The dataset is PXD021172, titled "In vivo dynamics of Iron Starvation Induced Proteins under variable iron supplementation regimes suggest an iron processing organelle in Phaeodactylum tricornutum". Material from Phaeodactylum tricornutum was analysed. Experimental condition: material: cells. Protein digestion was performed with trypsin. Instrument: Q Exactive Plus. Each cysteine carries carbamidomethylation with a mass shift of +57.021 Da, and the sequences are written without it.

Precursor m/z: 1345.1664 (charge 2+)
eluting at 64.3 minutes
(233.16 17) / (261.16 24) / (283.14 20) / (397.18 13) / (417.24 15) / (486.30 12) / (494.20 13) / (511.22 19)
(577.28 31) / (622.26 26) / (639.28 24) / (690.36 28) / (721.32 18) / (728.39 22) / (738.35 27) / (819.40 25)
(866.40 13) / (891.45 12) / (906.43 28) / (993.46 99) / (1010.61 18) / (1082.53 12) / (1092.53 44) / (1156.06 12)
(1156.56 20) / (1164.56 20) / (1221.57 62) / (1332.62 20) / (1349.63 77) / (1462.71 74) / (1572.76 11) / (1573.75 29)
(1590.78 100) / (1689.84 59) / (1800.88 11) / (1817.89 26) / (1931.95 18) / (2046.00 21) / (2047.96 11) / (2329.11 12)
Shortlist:
- FLTPANNNQVQLQEVSSELCLER (near certain)
Modified residues: only the fixed ones
Precursor mass error: +0.2 ppm
Matched intensity: 84%
Protein: Frustulin 2 (fru2, B7G5U3)
Organism: Phaeodactylum tricornutum
Order not shown by the fragments: F1-L2, P4-N6, L21-R23
Marked peaks:
233.16: a2
261.16: b2
283.14: int(PAN)
397.18: int(PANN)
417.24: y3
511.22: int(PANNN)
577.28: y4
639.28: int(PANNNQ)
690.36: y5
819.40: y6
906.43: y7
993.46: y8
1082.53: b10-NH3
1092.53: y9
1156.06: y20-NH3^2
1156.56: y20-NH3^2 isotope
1164.56: y20^2
1221.57: y10
1332.62: y11-NH3
1349.63: y11
1462.71: y12
1572.76: y13-H2O
1573.75: y13-NH3
1590.78: y13
1689.84: y14
1800.88: y15-NH3
1817.89: y15
1931.95: y16
2046.00: y17